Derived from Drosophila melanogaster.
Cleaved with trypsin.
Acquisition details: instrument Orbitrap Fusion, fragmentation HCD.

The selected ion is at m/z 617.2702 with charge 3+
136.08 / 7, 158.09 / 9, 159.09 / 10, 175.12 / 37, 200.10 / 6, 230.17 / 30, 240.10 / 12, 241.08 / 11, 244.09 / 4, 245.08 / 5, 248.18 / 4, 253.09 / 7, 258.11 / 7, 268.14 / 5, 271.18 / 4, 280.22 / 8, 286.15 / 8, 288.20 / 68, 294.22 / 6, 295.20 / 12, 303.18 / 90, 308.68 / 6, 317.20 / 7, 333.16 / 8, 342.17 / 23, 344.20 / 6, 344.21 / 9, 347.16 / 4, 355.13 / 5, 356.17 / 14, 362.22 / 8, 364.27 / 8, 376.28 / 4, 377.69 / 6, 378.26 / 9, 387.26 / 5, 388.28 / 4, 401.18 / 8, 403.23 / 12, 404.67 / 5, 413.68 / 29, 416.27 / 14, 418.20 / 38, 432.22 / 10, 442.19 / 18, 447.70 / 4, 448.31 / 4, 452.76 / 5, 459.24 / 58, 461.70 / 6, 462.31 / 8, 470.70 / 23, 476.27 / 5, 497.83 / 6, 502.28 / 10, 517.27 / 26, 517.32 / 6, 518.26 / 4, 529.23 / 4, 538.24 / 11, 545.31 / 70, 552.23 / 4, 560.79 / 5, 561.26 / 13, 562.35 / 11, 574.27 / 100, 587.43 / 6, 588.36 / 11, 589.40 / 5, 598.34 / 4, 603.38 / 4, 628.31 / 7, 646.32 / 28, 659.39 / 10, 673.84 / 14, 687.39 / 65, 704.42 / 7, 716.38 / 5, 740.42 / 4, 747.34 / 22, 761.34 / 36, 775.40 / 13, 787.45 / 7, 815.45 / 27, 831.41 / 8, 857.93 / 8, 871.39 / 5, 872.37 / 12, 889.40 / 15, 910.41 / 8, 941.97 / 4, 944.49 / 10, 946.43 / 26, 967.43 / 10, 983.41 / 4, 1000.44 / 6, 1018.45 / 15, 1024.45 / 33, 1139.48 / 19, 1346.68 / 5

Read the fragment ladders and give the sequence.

Precursor m/z = 617.2702, charge = 3+, neutral mass = 1848.789 Da.

Beginning at water plus a proton (19.018), read the y ions from the C-terminus:
y1 175.12: +156.10 = R
y2 303.18: +128.06 = Q
y3 432.22: +129.04 = E
y4 561.26: +129.04 = E
y5 747.34: +186.08 = W
y6 910.41: +163.07 = Y
y7 967.43: +57.02 = G
y8 1024.45: +57.02 = G
y9 1139.48: +115.03 = D
MH+ - last y ion: 710.32 = an open gap

We read the b series from the N-terminus, starting from a proton (1.007):
b ion 344.21: +343.20 = perhaps N, or G + G, after taking off the terminal +229.16
b ion 459.24: +115.03 = D
b ion 574.27: +115.03 = D

From b 574.27, y 1139.48 and the neutral mass: 137.05 = H

What the steps support is [gap 343.20]DDHDGGYWEEQR; they leave the rest open.

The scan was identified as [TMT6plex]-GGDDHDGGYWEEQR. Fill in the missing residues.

Gap 343.20 -> [TMT6plex]-GG (343.206)
Its calculated mass is 1848.787 Da, and the precursor gives 1848.789.

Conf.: 99%
Labelled peaks: Imm-Y 136.08, y1-NH3 158.09, Imm-W 159.09, y1 175.12, tag ion 230.17, y2-NH3 286.15, y2 303.18, b2 344.21, b5-H2O++ 347.16, b5++ 356.17, b6-H2O++ 404.67, b6++ 413.68, y3 432.22, b7++ 442.19, b3 459.24, b8-H2O++ 461.70, b8++ 470.70, b9++ 552.23, y4 561.26, b4 574.27, y5 747.34, y6 910.41, y7 967.43, y8 1024.45, y9 1139.48
Probably mixed in: [TMT6plex]-NDGTVDDIR [z=2] - y2 288.20, y3 403.23, y4 518.26, b5 716.38, y7 775.40, b6 831.41, b7 946.43